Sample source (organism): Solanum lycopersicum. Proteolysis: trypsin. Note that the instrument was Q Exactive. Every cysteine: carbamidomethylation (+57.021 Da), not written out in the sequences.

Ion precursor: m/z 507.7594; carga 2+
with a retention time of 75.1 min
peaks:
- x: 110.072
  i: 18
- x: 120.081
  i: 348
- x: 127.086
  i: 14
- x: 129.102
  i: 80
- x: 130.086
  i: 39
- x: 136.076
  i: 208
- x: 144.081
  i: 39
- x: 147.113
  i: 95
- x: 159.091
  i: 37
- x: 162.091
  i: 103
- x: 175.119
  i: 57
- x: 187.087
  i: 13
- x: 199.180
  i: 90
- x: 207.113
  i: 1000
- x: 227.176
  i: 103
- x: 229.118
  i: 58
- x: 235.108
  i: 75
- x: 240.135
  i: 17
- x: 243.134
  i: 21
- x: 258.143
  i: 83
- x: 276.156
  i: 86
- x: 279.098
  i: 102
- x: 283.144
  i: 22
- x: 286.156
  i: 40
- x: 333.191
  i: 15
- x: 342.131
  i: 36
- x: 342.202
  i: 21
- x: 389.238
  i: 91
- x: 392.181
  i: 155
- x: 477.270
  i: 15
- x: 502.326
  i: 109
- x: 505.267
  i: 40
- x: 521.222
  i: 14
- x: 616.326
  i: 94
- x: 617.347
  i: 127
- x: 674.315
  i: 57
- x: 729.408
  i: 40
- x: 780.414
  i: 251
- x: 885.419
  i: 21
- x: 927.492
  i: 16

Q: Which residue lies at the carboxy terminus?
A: Lysine, i.e. K.

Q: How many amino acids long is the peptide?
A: Peptide length = 8 residues.

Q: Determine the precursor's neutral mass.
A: 1013.504 Da [(m/z − 1.00728) × 2].

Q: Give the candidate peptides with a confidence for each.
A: SFYDLLEK, 99%

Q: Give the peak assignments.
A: imm(F) 120.081; y1-18 129.102; y1-17 130.086; imm(Y) 136.076; y1 147.113; internal LL-28 199.180; a2 207.113; internal LL 227.176; internal DL 229.118; b2 235.108; internal LE 243.134; y2-18 258.143; y2 276.156; internal YD 279.098; internal DLL 342.202; y3 389.238; internal YDL 392.181; y4 502.326; internal YDLL 505.267; y5 617.347; y6 780.414; y7 927.492

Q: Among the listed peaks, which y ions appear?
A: y1, y2, y3, y4, y5, y6 and y7.